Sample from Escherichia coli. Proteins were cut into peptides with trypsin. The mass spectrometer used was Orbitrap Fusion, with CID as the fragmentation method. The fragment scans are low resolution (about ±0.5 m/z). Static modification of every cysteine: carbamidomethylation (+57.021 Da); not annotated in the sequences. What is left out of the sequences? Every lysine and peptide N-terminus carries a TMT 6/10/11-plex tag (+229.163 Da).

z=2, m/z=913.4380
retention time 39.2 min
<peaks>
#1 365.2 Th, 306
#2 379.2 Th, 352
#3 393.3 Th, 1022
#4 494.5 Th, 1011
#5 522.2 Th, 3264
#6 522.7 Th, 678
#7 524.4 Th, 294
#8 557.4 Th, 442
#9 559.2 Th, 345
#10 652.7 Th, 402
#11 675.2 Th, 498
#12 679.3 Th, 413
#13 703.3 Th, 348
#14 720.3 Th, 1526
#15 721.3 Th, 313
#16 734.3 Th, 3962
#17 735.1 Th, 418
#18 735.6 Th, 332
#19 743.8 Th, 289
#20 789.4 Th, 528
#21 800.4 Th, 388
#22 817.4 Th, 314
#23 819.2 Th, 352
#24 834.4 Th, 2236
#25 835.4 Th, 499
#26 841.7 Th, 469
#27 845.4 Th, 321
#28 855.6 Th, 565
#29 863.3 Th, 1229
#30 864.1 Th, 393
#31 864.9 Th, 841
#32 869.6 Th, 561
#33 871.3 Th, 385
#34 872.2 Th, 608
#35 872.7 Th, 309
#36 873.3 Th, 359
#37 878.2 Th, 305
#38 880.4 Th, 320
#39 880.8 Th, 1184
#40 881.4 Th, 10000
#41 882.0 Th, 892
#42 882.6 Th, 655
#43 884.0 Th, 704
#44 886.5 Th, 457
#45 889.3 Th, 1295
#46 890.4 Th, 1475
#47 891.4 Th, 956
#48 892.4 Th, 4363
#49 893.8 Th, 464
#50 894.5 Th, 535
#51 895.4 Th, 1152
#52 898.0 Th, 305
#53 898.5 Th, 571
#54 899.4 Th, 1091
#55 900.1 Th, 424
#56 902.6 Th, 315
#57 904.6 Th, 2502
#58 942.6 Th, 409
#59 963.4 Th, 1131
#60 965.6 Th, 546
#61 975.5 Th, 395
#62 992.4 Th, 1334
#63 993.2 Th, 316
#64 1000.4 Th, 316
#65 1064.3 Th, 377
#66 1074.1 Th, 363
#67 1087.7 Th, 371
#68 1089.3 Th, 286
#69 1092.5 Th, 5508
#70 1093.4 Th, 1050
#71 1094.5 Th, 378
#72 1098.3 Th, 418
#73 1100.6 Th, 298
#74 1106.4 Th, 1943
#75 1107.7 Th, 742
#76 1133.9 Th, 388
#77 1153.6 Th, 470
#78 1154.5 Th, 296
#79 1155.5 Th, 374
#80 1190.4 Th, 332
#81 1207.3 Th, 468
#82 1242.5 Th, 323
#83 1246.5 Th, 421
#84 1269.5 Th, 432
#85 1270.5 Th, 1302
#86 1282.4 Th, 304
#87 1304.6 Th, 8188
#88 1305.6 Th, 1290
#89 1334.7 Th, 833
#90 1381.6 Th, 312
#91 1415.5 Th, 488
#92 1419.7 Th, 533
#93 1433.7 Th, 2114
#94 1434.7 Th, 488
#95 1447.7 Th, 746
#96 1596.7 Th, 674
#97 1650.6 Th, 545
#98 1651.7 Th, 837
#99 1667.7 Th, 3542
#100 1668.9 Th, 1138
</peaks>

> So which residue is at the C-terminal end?
Residue: arginine (R).

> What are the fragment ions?
379.2	y3
720.3	y6
834.4	y7
963.4	y8
1092.5	y9
1304.6	y11
652.7	y11 2+
1433.7	y12
393.3	b1
522.2	b2
734.3	b4
863.3	b5
992.4	b6
1106.4	b7
1334.7	b9
1447.7	b10
1651.7	b12
703.3	y6-NH3
817.4	y7-NH3
845.4	b5-H2O
365.2	a1
904.6	precursor-H2O 2+
721.3	y6 isotope
735.1	b4 isotope
993.2	b6 isotope
1093.4	y9 isotope
1305.6	y11 isotope
1434.7	y12 isotope

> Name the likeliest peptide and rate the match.
YEPDEENPMLGFR (confidence 99%)

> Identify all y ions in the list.
y3, y6, y7, y8, y9, y11 and y12.

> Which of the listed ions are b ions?
b1, b2, b4, b5, b6, b7, b9, b10 and b12.